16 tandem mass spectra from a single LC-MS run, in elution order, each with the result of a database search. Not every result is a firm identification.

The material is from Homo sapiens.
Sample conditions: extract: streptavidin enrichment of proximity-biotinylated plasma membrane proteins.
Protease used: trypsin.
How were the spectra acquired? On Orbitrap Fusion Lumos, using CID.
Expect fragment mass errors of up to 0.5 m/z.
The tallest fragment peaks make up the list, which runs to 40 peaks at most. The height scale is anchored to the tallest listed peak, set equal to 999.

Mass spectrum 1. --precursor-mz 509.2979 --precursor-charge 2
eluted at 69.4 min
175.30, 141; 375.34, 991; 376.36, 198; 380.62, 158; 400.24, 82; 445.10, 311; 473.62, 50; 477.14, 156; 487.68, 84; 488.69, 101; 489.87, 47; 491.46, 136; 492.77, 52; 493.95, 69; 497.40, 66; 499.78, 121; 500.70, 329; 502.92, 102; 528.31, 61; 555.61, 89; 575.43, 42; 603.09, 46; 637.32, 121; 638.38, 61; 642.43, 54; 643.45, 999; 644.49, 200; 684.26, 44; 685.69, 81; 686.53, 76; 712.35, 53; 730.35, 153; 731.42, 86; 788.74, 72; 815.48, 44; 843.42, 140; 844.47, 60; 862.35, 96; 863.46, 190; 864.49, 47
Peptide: [+229.1629]-GLQDSIR (0.85) or something unlisted (0.15)
Precursor mass error: -0.5 ppm; Intensity explained: 57%
Peak assignments:
175.30  y1
375.34  y3
376.36  y3 iso1
400.24  b2
500.70  p-H2O++
528.31  b3
643.45  b4
644.49  b4 iso1
712.35  b5-H2O
730.35  b5
815.48  a6
843.42  b6
844.47  b6 iso1

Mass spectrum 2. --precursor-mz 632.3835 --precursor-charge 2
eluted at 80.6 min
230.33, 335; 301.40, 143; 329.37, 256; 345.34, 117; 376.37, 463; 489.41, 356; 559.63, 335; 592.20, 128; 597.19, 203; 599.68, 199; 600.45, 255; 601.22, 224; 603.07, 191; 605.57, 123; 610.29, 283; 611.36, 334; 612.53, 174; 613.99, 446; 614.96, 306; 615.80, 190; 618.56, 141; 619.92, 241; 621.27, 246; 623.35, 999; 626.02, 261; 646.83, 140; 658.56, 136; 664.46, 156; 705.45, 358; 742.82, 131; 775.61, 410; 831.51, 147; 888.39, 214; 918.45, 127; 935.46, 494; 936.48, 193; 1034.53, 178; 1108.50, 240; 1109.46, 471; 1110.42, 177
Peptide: [+229.1629]-VTESEIK[+229.1629] (0.98)
Precursor mass error: +2.9 ppm; Intensity explained: 44%; Species: Homo sapiens
Peak assignments:
301.40  a1
329.37  b1
376.37  y1
489.41  y2
559.63  b3
600.45  y3-H2O
618.56  y3
623.35  p-H2O++
705.45  y4
775.61  b5
888.39  b6
935.46  y6
936.48  y6 iso1

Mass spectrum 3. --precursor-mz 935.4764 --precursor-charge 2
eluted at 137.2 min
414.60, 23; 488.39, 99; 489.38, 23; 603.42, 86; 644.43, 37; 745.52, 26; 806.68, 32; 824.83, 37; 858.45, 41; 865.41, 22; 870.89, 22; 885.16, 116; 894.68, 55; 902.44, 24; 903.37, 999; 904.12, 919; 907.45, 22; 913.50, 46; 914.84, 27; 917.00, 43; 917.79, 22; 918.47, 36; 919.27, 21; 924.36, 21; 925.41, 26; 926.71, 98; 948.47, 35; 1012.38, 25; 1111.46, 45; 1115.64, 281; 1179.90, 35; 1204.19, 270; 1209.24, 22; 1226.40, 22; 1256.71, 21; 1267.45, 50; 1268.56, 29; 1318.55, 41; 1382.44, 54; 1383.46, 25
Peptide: [+229.1629]-ALTETIM[+15.9949]FDDAIER (0.90)
Precursor mass error: -0.5 ppm; Intensity explained: 14%
Peak assignments:
488.39  y4
489.38  y4 iso1
603.42  y5
644.43  b4
745.52  b5
858.45  b6
865.41  y7
926.71  p-H2O++
1012.38  y8
1267.45  b9
1268.56  b9 iso1

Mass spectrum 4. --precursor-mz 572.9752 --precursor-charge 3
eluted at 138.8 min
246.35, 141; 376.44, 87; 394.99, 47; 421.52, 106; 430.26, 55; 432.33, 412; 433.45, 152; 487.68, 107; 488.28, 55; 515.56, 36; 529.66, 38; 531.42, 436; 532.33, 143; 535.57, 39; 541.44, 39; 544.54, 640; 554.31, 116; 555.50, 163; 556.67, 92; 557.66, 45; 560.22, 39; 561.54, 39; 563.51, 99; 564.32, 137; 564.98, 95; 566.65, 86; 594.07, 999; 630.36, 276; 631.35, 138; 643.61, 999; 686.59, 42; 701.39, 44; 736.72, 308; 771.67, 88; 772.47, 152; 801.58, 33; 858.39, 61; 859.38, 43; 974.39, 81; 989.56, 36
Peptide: [+229.1629]-GVDEASADLVVWAR (0.99)
Precursor mass error: -0.4 ppm; Intensity explained: 71%; Species: Homo sapiens
Peak assignments:
246.35  y2
432.33  y3
433.45  y3 iso1
487.68  b8++
531.42  y4
532.33  y4 iso1
544.54  y10++ or b9++
594.07  b10++
630.36  y5 or b4
643.61  b11++
701.39  b5
736.72  b12++
858.39  y7
974.39  b8

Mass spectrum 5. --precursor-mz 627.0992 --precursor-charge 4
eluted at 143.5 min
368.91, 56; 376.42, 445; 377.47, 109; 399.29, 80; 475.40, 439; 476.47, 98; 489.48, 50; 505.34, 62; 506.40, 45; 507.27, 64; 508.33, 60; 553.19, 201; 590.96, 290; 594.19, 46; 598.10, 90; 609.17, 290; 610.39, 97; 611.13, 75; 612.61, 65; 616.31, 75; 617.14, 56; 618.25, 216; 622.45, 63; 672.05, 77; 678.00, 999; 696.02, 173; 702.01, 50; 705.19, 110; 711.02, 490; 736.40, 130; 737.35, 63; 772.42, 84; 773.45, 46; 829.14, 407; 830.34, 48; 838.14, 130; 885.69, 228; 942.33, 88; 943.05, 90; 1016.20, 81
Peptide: [+229.1629]-HGYTSSLELPDNILNFVK[+229.1629] (0.90)
Precursor mass error: -0.1 ppm; Intensity explained: 42%; Species: Homo sapiens
Peak assignments:
368.91  y4++
376.42  y1
377.47  y1 iso1
475.40  y2
476.47  y2 iso1
553.19  b8++
609.17  b9++
622.45  y3
736.40  y4
737.35  y4 iso1
772.42  b12++
829.14  b13++
885.69  b14++
1016.20  b16++

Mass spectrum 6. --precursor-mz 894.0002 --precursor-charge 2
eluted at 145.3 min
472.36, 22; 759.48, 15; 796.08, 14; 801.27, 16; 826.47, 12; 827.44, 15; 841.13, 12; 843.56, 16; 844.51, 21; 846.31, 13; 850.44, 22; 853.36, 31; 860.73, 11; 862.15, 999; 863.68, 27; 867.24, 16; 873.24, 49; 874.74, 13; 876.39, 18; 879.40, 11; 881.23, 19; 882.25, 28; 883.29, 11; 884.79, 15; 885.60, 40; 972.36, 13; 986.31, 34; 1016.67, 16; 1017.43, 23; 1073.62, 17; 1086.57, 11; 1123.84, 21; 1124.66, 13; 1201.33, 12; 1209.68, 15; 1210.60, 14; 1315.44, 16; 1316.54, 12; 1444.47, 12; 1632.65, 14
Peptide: [+229.1629]-IESNAELPVLM[+15.9949]LGR (0.90)
Precursor mass error: -0.2 ppm; Intensity explained: 7%; Species: Homo sapiens
Peak assignments:
873.24  b6
885.60  p-NH3++
986.31  b7

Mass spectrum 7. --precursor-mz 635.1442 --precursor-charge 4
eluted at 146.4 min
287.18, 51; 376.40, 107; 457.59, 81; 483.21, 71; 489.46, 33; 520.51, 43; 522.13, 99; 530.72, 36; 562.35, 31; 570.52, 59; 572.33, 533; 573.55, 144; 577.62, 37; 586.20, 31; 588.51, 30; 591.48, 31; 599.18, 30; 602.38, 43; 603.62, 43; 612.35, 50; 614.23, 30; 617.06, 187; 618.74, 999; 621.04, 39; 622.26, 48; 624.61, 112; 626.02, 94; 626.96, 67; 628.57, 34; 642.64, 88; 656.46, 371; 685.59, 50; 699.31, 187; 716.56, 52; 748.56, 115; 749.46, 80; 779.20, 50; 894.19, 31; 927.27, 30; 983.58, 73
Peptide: [+229.1629]-GPILEATAGDELVK[+229.1629]LPVK[+229.1629] (0.90)
Precursor mass error: +1.1 ppm; Intensity explained: 32%; Species: Homo sapiens
Peak assignments:
287.18  b1
376.40  y1
520.51  b9++
522.13  y5++
572.33  y3
642.64  b11++
685.59  y4
699.31  b12++
748.56  b13++
927.27  b14++
983.58  b15++

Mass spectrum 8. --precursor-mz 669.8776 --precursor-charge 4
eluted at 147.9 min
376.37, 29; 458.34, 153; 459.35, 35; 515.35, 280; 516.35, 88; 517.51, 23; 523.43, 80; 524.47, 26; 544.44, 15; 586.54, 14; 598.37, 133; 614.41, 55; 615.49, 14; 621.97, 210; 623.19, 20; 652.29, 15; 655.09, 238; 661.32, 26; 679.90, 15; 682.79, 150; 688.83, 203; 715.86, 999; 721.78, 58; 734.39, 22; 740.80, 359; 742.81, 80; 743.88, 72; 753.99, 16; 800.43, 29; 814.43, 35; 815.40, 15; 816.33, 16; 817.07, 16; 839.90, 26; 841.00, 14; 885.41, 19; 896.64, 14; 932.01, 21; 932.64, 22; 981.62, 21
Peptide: [+229.1629]-AVLAHVDVQTLSSQLAVTVGPGER (0.90)
Precursor mass error: +0.1 ppm; Intensity explained: 23%; Species: Homo sapiens
Peak assignments:
458.34  y4
459.35  y4 iso1
515.35  y5
516.35  y5 iso1
598.37  y12-H2O++
614.41  y6
615.49  y6 iso1
814.43  y8
815.40  y8 iso1
932.01  b16++

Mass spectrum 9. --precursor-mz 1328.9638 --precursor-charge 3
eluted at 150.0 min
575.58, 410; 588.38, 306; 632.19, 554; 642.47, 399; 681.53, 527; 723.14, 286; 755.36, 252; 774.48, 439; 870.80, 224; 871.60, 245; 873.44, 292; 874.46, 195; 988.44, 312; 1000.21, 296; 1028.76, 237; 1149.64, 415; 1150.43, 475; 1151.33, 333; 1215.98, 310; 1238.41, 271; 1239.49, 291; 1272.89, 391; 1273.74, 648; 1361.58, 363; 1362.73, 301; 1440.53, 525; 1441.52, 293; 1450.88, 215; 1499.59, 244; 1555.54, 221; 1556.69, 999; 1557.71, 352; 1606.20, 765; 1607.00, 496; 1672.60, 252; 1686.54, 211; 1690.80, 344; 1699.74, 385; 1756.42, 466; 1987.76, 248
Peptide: [+229.1629]-SVPEIHEQLVTYDEEGGGEMDTTSYDVSVLNSVR (0.99)
Precursor mass error: -2.2 ppm; Intensity explained: 74%; Species: Homo sapiens
Peak assignments:
575.58  b8++
588.38  y5
632.19  b9++
642.47  b4
681.53  b10++
723.14  b11-H2O++
755.36  b5
774.48  y7
870.80  b13++
873.44  y8
988.44  y9
1000.21  b15++
1028.76  b16++
1149.64  b8
1150.43  b19++
1215.98  b20++
1238.41  y11
1272.89  b21++
1361.58  b10
1362.73  b10 iso1
1440.53  y13
1441.52  y13 iso1
1499.59  b25++
1555.54  y14
1556.69  b26++
1606.20  b27++
1672.60  y30++
1686.54  y15
1699.74  b29++

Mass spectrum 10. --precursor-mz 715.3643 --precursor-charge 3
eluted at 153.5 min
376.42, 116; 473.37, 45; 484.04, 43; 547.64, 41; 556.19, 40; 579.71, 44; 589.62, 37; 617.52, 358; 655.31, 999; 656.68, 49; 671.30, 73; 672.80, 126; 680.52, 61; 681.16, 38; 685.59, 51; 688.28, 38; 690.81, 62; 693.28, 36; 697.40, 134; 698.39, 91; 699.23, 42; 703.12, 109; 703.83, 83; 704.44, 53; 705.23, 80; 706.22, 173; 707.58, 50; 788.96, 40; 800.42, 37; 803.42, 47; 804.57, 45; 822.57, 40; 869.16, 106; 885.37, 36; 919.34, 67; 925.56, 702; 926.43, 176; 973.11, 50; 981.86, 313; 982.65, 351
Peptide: [+229.1629]-M[+15.9949]LAELYGSDPREELLY (0.99)
Precursor mass error: +0.0 ppm; Intensity explained: 27%; Species: Homo sapiens
Peak assignments:
671.30  y11++
803.42  b5
822.57  y6
869.16  b13++
919.34  y7
925.56  b14++
981.86  b15++

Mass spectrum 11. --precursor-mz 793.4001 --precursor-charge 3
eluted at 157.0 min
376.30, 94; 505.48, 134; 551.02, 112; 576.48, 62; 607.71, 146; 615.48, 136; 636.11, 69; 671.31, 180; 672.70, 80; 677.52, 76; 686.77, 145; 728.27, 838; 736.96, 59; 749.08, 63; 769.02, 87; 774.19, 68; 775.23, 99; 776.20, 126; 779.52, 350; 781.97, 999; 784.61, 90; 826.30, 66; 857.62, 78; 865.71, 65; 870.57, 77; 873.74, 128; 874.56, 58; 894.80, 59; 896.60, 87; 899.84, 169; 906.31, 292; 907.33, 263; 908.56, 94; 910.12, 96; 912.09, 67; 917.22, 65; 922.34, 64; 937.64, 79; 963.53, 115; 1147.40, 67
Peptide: [+229.1629]-C[+57.0215]PALPTC[+57.0215]ALGTTPVFDLC[+57.0215]R (0.60) or something unlisted (0.40)
Peak assignments:
551.02  b8++
607.71  b9++
636.11  b10++
671.31  b4
677.52  b11-H2O++
686.77  b11++
728.27  b12-H2O++
736.96  b12++
906.31  y7
937.64  y17-H2O++

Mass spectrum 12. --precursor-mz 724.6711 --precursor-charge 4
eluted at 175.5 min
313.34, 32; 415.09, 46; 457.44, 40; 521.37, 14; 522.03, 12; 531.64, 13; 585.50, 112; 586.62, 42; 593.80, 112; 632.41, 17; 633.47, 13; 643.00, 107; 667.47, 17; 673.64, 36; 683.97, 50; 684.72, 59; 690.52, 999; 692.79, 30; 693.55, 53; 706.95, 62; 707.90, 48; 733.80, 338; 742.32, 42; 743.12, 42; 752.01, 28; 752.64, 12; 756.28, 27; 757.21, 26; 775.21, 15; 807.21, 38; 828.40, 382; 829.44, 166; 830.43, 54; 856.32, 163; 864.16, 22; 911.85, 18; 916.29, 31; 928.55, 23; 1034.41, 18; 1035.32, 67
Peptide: [+229.1629]-EIDEIVIELTVQVK[+229.1629]PVTPVC[+57.0215]R (0.99)
Precursor mass error: -0.1 ppm; Intensity explained: 36%; Species: Homo sapiens
Peak assignments:
593.80  y8++
643.00  y9++
706.95  y10++
733.80  b11-H2O++
807.21  y12++
828.40  y7
856.32  b13++
928.55  b6

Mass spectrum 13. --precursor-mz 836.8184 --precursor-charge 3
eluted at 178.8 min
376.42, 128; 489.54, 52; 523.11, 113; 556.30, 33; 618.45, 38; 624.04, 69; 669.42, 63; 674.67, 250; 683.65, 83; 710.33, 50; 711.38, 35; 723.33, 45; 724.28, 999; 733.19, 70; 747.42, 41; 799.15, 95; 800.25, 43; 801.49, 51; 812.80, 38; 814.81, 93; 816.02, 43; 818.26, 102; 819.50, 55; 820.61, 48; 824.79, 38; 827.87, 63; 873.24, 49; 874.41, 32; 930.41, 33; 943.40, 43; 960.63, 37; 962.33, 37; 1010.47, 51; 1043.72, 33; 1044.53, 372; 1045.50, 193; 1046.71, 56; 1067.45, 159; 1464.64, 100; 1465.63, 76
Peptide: [+229.1629]-YLGLQM[+15.9949]LSLTVPLSEELK[+229.1629] (0.90)
Precursor mass error: +0.3 ppm; Intensity explained: 70%; Species: Homo sapiens
Peak assignments:
376.42  y1
489.54  y2
523.11  y7++
618.45  y3
624.04  b9-H2O++
674.67  b10-H2O++
683.65  b10++
724.28  b11-H2O++
733.19  b11++
747.42  y4
1010.47  b16++
1044.53  y7
1045.50  y7 iso1
1067.45  b17++
1464.64  b11
1465.63  b11 iso1

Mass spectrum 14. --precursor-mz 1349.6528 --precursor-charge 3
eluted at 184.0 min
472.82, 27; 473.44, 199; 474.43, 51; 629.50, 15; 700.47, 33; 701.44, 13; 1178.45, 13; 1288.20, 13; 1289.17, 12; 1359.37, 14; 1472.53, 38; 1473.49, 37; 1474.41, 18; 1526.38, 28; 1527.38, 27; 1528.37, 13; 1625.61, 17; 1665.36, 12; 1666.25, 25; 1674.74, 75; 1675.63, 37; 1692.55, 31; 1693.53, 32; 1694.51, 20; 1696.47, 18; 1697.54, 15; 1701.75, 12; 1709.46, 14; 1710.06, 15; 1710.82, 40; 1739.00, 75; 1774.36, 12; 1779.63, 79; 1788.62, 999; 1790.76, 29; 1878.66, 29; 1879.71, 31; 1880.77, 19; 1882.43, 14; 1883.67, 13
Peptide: [+229.1629]-QASSIYDDSYLGYSVAVGEFSGDDTEDFVAGVPK[+229.1629] (0.90)
Precursor mass error: +0.1 ppm; Intensity explained: 25%; Species: Homo sapiens
Peak assignments:
473.44  y2 or y7++
700.47  y5
701.44  y5 iso1
1472.53  b11
1473.49  b11 iso1
1666.25  y29++
1692.55  b13
1693.53  b13 iso1
1779.63  b14
1878.66  b15
1879.71  b15 iso1

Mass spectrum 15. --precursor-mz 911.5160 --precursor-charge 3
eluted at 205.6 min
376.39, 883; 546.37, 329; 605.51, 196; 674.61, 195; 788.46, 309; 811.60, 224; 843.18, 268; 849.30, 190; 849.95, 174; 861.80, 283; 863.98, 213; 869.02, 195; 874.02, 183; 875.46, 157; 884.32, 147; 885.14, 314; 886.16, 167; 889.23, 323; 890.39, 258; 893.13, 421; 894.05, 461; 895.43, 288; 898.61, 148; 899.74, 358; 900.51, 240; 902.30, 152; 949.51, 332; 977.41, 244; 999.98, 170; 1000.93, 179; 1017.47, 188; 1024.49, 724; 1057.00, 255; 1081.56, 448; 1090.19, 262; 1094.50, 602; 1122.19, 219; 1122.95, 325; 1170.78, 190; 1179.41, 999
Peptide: [+229.1629]-LLEIITTTIEETETQNQGIK[+229.1629] (0.90)
Precursor mass error: +0.0 ppm; Intensity explained: 34%; Species: Homo sapiens
Peak assignments:
376.39  y1
546.37  y3
674.61  y4
788.46  y5
811.60  b5
898.61  y6-H2O
1017.47  y7
1094.50  b17++
1122.95  b18++
1179.41  b19++

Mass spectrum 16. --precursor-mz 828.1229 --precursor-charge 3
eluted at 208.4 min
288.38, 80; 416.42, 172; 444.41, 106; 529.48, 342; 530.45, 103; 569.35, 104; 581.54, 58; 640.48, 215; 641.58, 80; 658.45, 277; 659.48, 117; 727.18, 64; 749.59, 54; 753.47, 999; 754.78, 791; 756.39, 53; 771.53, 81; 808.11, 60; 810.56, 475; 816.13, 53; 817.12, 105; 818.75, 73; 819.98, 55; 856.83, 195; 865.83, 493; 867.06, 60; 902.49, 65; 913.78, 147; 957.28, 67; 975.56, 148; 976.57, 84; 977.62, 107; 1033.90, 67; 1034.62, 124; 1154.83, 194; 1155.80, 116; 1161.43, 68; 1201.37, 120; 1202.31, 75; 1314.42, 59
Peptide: [+229.1629]-DVPVIPLDQDWFGLELQLR (0.99)
Precursor mass error: -0.1 ppm; Intensity explained: 79%; Species: Homo sapiens
Peak assignments:
288.38  y2
416.42  y3
444.41  b2
529.48  y4
530.45  y4 iso1
581.54  y9++
640.48  b4
641.58  b4 iso1
658.45  y5
659.48  y5 iso1
753.47  b5
754.78  b11++
771.53  y6
808.11  y13-H2O++
810.56  y7-H2O
817.12  y13++
856.83  b13++ or y14-H2O++
865.83  y14++
975.56  y8
976.57  y8 iso1
977.62  b15++
1154.83  b18++